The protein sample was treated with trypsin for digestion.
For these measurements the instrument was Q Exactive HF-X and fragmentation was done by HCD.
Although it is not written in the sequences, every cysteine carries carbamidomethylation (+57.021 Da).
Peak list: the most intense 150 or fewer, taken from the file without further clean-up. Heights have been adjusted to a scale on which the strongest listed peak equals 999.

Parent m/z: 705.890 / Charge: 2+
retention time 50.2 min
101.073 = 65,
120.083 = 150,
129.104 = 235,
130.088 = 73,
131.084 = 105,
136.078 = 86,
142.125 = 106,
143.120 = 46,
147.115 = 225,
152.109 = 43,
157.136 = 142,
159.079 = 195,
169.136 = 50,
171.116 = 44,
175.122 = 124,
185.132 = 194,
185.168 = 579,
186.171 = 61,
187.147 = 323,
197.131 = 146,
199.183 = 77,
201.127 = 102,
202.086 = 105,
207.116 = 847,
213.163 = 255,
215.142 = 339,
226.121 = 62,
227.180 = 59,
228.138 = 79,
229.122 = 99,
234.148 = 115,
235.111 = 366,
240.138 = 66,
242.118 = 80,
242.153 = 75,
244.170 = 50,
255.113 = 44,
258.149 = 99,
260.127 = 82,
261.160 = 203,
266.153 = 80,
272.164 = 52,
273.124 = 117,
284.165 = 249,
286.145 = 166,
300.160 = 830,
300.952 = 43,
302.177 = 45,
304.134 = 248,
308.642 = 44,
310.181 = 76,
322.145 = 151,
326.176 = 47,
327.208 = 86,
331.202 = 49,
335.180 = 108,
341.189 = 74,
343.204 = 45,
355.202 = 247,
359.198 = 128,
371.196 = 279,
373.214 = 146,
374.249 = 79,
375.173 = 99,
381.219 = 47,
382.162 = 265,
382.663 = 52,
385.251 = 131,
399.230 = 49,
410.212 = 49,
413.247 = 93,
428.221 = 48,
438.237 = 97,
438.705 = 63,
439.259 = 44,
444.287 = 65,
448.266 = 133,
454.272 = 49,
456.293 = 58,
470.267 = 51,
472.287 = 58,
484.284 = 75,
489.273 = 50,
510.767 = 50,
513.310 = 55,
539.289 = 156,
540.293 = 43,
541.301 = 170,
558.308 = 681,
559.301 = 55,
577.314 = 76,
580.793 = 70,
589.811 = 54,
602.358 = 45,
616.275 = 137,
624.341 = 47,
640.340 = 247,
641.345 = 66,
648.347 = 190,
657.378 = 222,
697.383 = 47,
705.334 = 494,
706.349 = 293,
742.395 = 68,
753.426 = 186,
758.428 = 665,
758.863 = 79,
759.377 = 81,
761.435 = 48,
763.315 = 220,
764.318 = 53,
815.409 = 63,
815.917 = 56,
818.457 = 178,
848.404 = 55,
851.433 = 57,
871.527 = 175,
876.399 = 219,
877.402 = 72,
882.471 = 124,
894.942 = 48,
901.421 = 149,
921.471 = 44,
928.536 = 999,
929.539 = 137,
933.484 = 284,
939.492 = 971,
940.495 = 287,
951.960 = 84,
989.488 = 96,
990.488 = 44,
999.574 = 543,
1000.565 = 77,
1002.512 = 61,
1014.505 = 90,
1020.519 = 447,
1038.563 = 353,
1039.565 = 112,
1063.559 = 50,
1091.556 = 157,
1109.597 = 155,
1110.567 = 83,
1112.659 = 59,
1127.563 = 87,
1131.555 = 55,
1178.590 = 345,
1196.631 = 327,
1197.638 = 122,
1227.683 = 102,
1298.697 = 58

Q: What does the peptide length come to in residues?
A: It contains 14 residues.

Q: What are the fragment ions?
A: y1 +K 147.115, y2 +S 234.148, y3 +F 381.219, y4 +G 438.237, y5 +T 539.289, y6 +T 640.340, y7 +L 753.426, y8 +E 882.471, y9 +G 939.492, y10 +V 1038.563, y11 +A 1109.597, y12 +S 1196.631, b2 +LT 215.142, b3 +S 302.177, b4 +A 373.214, b5 +V 472.287, y1-H2O 129.104, y1-NH3 130.088, y12-H2O^2 589.811, b2-H2O 197.131, b3-H2O 284.165, b4-H2O 355.202, b5-H2O 454.272, a2 187.147, a5 444.287, internal AVG 228.138, internal SAV-H2O 240.138, internal TSA-H2O 242.118, internal SAV 258.149, internal TSA 260.127, internal GEL 300.160, internal TSAV 359.198, imm. F 120.083, y5 M+1 540.293, y6 M+1 641.345, y9 M+1 940.495, y10 M+1 1039.565, y12 M+1 1197.638

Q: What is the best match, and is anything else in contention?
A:
* LTSAVGELTTGFSK (99%)
Looks chimeric with: GDILIDGGNTFYK, charge 2, m/z 706.87; its peaks: b3 286.145, y2 310.181, b4 399.230, y8 901.421, y9 1014.505